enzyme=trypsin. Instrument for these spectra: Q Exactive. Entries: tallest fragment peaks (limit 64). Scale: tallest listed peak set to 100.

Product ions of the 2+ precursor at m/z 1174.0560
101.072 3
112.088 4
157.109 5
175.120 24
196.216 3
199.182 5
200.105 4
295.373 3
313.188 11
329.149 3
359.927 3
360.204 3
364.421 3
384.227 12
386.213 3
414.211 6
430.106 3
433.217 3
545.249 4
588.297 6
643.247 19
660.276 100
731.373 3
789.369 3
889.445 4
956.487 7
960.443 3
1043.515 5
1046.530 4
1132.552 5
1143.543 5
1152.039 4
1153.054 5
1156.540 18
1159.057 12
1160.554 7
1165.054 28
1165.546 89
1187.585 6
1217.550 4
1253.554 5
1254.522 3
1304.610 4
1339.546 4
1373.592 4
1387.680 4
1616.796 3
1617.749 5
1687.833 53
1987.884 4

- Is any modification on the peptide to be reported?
  No, none.

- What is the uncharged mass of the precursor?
  With 1.00728 as the proton mass, (m/z − 1.00728) × 2 = 2346.097 Da.

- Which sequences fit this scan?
  RQEMDAQTSIGSSPQGLSNGQR (99%)

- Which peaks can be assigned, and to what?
  Imm-Q = 101.072; Imm-R-NH3 = 112.088; y1-H2O = 157.109; y1 = 175.120; y3 = 360.204; a3 = 386.213; b3 = 414.211; b4 = 545.249; b5-NH3 = 643.247; b5 = 660.276; y7 = 731.373; y9 = 956.487; y10 = 1043.515; b10 = 1160.554; p-H2O^2 = 1165.054; p-NH3^2 = 1165.546; y12 = 1187.585; b11 = 1217.550; b12 = 1304.610; b13-H2O = 1373.592; y14 = 1387.680; y16 = 1616.796; y17 = 1687.833; b19 = 1987.884

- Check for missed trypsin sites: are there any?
  It contains 1, located after R1.

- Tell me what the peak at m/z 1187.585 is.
  m/z 1187.585 is assigned as y12, that is, the last 12 residues (GSSPQGLSNGQR), charge 1+.